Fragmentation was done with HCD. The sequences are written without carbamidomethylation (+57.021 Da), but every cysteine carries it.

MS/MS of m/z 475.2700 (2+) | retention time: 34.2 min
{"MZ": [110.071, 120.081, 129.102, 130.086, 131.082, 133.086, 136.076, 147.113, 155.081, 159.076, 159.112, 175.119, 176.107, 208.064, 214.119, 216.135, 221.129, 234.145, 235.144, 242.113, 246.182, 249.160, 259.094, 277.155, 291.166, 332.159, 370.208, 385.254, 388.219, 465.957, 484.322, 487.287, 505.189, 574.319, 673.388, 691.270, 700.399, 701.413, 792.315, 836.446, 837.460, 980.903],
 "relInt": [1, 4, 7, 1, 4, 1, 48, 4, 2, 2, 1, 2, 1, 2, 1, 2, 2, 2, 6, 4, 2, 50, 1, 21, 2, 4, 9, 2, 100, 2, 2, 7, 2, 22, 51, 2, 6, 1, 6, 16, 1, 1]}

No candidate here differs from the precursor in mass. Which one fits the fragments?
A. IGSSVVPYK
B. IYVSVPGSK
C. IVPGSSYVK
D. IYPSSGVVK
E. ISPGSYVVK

Which one? B, IYVSVPGSK.

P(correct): 0.99
What each peak is:
* 129.102 = y1-H2O
* 130.086 = y1-NH3
* 136.076 = immonium Y
* 147.113 = y1
* 155.081 = internal PG
* 216.135 = y2-H2O
* 234.145 = y2
* 235.144 = y5-H2O++
* 242.113 = internal PGS
* 249.160 = a2
* 277.155 = b2
* 291.166 = y3
* 370.208 = y4-H2O
* 388.219 = y4
* 487.287 = y5
* 574.319 = y6
* 673.388 = y7
* 836.446 = y8